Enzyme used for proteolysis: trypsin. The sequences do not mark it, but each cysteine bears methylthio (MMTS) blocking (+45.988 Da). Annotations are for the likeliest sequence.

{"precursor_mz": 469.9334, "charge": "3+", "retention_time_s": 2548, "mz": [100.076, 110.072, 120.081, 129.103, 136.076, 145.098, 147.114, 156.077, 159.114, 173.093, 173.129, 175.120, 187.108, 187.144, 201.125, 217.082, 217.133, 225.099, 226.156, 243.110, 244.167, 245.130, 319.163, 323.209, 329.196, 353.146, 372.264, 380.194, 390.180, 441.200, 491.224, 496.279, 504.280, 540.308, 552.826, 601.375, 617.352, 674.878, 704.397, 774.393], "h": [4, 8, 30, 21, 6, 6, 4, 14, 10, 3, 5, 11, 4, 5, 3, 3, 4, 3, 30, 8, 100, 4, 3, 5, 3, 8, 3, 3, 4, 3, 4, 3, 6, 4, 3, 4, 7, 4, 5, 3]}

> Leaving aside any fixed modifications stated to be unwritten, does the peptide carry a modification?
None.

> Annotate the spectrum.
{"y1 +R": 175.12, "y4 +SLE": 504.28, "y5 +L": 617.35, "b5": 704.40, "b8²⁺ +SLS": 496.28, "b9²⁺ +L": 552.83, "b4-NH3": 540.31, "b6-NH3": 774.39, "immonium F": 120.08}

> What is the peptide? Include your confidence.
RRPFFSLSLER
Posterior probability: 0.99

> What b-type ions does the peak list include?
b5, b8 and b9.

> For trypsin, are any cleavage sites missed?
After R1; 1 in total.

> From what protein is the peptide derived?
Endoplasmic reticulum mannosyl-oligosaccharide 1,2-alpha-mannosidase (MNS1, P32906), residues 361 to 371.

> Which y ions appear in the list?
y1, y4 and y5.